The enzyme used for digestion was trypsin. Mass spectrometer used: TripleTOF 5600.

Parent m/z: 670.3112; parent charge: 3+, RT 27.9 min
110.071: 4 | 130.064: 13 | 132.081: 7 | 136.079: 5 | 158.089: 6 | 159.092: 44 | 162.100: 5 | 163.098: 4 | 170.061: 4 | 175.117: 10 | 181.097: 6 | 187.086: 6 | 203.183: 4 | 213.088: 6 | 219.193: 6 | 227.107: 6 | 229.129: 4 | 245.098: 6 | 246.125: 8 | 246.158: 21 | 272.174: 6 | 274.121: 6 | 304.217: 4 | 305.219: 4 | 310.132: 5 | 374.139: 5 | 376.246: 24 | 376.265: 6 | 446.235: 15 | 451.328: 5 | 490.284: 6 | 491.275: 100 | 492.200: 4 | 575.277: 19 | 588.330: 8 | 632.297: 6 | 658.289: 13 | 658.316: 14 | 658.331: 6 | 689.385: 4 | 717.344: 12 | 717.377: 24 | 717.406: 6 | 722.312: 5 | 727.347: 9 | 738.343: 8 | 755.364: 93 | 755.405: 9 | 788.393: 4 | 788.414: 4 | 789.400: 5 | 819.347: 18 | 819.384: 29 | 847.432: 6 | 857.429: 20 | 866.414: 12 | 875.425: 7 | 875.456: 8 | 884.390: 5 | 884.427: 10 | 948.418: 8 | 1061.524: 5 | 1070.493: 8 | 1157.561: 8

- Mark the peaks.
  175.117 is y1, 246.158 is y2, 446.235 is y4, 575.277 is y5, 722.312 is y6, 948.418 is y8, 376.246 is b1, 491.275 is b2, 588.330 is b3, 717.377 is b4, 788.414 is b5, 875.456 is b6, 1061.524 is b7, 158.089 is y1-NH3, 229.129 is y2-NH3, 658.316 is y6-CH4SO, 755.364 is y7-CH4SO, 1070.493 is y9-CH4SO, 857.429 is b6-H2O, 213.088 is DP internal, 245.098 is PM[Oxidation] internal, 246.125 is SW-CO internal, 274.121 is SW internal, 374.139 is EPM[Oxidation] internal, 159.092 is imm W

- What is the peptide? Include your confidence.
  [iTRAQ8plex]-ADPEASWEPM[Oxidation]EAEAR
Confidence: confident, 99%

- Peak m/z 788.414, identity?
  m/z 788.414 represents b5, namely the first 5 residues (ADPEA), charge 1+.